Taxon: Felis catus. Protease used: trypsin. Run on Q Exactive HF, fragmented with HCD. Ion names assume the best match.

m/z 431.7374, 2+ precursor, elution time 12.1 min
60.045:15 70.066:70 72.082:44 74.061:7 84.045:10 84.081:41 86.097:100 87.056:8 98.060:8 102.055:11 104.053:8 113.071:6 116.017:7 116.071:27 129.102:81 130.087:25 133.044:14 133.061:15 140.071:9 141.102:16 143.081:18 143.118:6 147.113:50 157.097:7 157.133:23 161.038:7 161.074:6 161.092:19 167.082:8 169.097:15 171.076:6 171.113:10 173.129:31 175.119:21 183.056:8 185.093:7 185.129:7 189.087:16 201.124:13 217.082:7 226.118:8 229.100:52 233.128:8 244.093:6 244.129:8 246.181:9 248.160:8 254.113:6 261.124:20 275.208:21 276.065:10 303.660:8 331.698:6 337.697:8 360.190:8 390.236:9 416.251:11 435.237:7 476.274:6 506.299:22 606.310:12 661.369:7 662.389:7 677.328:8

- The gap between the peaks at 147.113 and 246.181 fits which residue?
  The gap is 99.068, which matches valine (V), residue mass 99.068.

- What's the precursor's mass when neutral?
  The m/z less the proton mass (1.00728), all multiplied by 2, is 861.460 Da.

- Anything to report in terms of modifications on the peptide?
  No modifications to list.

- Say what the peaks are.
  m/z 129.102: y1-H2O
m/z 70.066: P immonium
m/z 147.113: y1
m/z 72.082: V immonium
m/z 84.081: K-NH3 immonium
m/z 130.087: y1-NH3
m/z 506.299: y4
m/z 161.092: a2
m/z 189.087: b2
m/z 60.045: a1
m/z 246.181: y2
m/z 337.697: y6++
m/z 360.190: int PYV
m/z 74.061: T immonium
m/z 171.076: b2-H2O

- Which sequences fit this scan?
  1. STPAPYVK: 0.95

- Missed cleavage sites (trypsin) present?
  Missed sites: 0.

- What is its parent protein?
  Regulating synaptic membrane exocytosis 1 (RIMS1, A0ABI7Y098), residues 1571 to 1578.

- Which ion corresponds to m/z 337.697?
  That peak, m/z 337.697, is y6++: the last 6 residues (PAPYVK), charge 2+.